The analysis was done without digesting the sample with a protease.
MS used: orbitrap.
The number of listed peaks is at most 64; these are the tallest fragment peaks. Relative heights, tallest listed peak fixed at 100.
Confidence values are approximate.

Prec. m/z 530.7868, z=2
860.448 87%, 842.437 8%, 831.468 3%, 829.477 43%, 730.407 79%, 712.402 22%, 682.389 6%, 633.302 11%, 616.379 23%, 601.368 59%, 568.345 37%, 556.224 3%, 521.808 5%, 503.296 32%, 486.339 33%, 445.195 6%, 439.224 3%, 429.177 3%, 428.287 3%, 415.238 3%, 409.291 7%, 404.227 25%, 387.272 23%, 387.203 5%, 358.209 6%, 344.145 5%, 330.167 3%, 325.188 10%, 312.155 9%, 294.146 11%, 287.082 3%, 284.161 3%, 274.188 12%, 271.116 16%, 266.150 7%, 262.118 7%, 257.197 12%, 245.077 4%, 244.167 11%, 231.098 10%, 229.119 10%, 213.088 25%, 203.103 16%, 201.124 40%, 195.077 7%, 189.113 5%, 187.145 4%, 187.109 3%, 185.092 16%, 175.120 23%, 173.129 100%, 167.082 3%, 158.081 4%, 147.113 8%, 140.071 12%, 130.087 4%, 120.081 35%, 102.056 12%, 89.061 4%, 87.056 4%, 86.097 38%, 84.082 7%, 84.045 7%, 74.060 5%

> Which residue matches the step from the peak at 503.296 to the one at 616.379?
The match is leucine or isoleucine (L/I): gap 113.083, residue mass 113.084.

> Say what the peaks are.
175.12 [y1 +R], 404.23 [y3 +TQ], 503.30 [y4 +V], 616.38 [y5 +I], 860.45 [y7 +ED], 201.12 [b2 +SI], 330.17 [b3 +E], 445.20 [b4 +D], 387.20 [y3-NH3], 842.44 [y7-H2O], 312.16 [b3-H2O], 173.13 [a2], 74.06 [imm(T)], 84.05 [imm(E-H2O)], 86.10 [imm(L/I)], 102.06 [imm(E)]

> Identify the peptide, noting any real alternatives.
SIEDIVTQR
Reliability: 98%

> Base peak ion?
What appears at m/z 173.129 is a2, namely the first 2 residues (SI), charge 1+, minus CO.

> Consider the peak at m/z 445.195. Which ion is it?
What appears at m/z 445.195 is b4, namely the first 4 residues (SIED), charge 1+.

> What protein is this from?
Microtubule-actin cross-linking factor 1, isoforms 1/2/3/4/5 (MACF1, Q9UPN3), residues 3259 to 3267.

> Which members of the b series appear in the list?
b2, b3 and b4.